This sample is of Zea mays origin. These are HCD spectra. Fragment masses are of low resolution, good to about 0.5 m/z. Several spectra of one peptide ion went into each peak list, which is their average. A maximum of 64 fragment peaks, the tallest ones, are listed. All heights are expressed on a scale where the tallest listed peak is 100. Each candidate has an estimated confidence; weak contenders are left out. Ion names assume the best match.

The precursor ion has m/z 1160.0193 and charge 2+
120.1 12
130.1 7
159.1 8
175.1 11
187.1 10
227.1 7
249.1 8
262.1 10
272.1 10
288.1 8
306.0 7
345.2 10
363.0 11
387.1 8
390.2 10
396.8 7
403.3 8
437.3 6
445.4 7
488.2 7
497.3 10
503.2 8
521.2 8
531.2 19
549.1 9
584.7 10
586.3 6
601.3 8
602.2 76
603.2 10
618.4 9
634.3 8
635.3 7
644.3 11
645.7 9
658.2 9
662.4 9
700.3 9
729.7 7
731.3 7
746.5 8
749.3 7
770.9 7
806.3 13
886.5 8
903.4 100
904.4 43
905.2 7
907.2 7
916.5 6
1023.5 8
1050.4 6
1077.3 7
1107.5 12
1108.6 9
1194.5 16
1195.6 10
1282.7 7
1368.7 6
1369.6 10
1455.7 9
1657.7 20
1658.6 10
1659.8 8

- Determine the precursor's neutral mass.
  It is 2318.024 Da, since (m/z − 1.00728) × 2 gives that value.

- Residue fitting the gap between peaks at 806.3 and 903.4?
  The distance between the peaks is 97.1, which fits the residue mass of proline (P), 97.1.

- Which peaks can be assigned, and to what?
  [(903.4, "y9"), (602.2, "y6"), (904.4, "y9 M+1"), (1657.7, "y17"), (531.2, "b5-H2O"), (1194.5, "y12"), (806.3, "y8"), (120.1, "immonium F"), (1107.5, "y11"), (363.0, "b4"), (175.1, "y1"), (644.3, "b6-H2O"), (262.1, "b3"), (1658.6, "y17 M+1"), (1195.6, "y12 M+1"), (272.1, "y2-H2O"), (603.2, "y6 M+1"), (345.2, "b4-H2O"), (662.4, "b6"), (1455.7, "y15"), (549.1, "b5"), (1108.6, "y11 M+1"), (634.3, "a6"), (521.2, "a5"), (159.1, "immonium W"), (488.2, "y5-NH3"), (1050.4, "y10"), (1368.7, "y14")]

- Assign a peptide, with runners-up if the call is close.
  GGFTWLSDSSSSGFPGFPASGDR [99%]

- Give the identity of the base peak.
  m/z 903.4, ion y9, the last 9 residues (PGFPASGDR), charge 1+.

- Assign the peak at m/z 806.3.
  m/z 806.3 = y8; the last 8 residues (GFPASGDR), charge 1+.